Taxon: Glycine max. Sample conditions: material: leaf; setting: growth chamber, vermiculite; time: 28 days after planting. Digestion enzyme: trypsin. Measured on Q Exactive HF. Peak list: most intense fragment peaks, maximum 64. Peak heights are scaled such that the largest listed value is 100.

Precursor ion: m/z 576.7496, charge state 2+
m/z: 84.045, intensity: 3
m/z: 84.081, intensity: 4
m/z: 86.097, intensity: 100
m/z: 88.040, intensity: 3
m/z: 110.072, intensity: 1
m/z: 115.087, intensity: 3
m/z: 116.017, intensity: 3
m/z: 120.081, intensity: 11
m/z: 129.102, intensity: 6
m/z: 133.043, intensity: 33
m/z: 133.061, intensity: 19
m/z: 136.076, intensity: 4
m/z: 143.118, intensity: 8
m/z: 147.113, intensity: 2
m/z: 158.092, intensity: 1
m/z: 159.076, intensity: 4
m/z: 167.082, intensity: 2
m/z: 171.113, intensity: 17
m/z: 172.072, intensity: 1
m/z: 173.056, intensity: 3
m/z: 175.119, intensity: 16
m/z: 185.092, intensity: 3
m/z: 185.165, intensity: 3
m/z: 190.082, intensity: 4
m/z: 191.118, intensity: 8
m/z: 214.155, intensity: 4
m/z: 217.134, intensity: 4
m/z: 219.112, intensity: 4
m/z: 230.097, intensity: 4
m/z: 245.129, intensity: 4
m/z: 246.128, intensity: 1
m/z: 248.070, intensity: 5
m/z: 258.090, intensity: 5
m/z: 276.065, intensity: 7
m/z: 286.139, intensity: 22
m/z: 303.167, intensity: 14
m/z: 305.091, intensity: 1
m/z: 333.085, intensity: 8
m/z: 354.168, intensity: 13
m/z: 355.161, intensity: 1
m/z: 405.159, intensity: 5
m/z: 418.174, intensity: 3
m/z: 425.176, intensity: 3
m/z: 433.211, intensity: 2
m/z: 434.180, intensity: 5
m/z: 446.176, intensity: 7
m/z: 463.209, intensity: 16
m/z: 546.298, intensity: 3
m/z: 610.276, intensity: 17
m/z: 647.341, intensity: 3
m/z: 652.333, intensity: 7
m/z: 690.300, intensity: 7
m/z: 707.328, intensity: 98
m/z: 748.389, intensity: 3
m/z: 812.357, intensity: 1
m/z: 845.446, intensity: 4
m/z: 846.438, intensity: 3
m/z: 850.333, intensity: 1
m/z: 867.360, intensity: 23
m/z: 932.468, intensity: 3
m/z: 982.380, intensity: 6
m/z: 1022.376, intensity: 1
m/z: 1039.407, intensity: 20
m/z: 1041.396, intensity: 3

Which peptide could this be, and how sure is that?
{"LGDC(cam)PFC(cam)QR": "99%"}

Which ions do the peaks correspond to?
84.045 immonium Q-NH3
86.097 immonium L/I
88.040 immonium D
120.081 immonium F
133.043 immonium C(cam)
143.118 a2
158.092 y1-NH3
171.113 b2
173.056 int(GD)
175.119 y1
217.134 int(PF-CO)
230.097 int(C(cam)P-CO)
245.129 int(PF)
248.070 int(DC(cam)-CO)
258.090 int(C(cam)P)
276.065 int(DC(cam))
286.139 b3
333.085 int(GDC(cam))
354.168 y5^2
405.159 int(C(cam)PF)
434.180 y6^2
463.209 y3
610.276 y4
707.328 y5
867.360 y6
982.380 y7
1022.376 y8-NH3
1039.407 y8

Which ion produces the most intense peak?
mz=86.097; ion=immonium L/I; description=the immonium ion of leucine or isoleucine

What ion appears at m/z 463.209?
The peak at m/z 463.209 is y3: the last 3 residues (CQR), charge 1+.

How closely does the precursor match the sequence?
We calculate m/z 576.7499, so the error is -0.5 ppm.

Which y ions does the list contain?
y1, y3, y4, y5, y6, y7 and y8.